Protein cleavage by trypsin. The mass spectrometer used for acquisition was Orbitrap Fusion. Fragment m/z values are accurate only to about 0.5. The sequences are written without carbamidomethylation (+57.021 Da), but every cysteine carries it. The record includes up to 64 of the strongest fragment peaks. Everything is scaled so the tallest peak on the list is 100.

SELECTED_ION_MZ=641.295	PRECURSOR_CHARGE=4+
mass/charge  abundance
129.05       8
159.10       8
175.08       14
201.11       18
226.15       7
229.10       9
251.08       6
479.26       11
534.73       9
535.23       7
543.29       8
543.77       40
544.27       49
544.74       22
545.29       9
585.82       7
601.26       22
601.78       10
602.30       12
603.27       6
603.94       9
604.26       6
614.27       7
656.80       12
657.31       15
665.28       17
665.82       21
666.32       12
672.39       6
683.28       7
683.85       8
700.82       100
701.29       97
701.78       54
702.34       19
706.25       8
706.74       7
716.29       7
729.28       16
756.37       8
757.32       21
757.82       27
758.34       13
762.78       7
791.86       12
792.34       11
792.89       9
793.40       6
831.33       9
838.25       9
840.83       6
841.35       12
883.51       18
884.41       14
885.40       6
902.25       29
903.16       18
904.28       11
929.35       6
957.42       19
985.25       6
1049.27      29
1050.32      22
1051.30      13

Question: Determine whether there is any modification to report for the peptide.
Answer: Yes, record oxidation on M3.

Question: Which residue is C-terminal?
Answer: That is arginine (R).

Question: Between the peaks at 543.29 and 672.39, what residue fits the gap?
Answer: The observed gap, 129.10, agrees with the residue mass of glutamate (E), 129.04.

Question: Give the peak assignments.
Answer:
m/z 175.08: y1
m/z 543.29: y5
m/z 672.39: y6
m/z 957.42: y8
m/z 479.26: y8^2
m/z 544.27: y9^2
m/z 601.26: y10^2
m/z 665.82: y11^2
m/z 700.82: y12^2
m/z 757.82: y13^2
m/z 831.33: y14^2
m/z 902.25: b8
m/z 1049.27: b9
m/z 229.10: y2-NH3
m/z 683.28: b6-NH3
m/z 159.10: a2
m/z 903.16: b8 13C
m/z 1050.32: b9 13C

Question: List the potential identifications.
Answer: DAM(ox)NHDSDFIAQDEREEAILAR
Confidence: 0.99

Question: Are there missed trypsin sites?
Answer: The number of missed sites is 1: after R15.

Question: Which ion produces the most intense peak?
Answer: It is y12^2 at m/z 700.82: the last 12 residues (AQDEREEAILAR), charge 2+.

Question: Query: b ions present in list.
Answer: b8 and b9.

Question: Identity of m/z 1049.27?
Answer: m/z 1049.27 represents b9, namely the first 9 residues (DAMNHDSDF), charge 1+.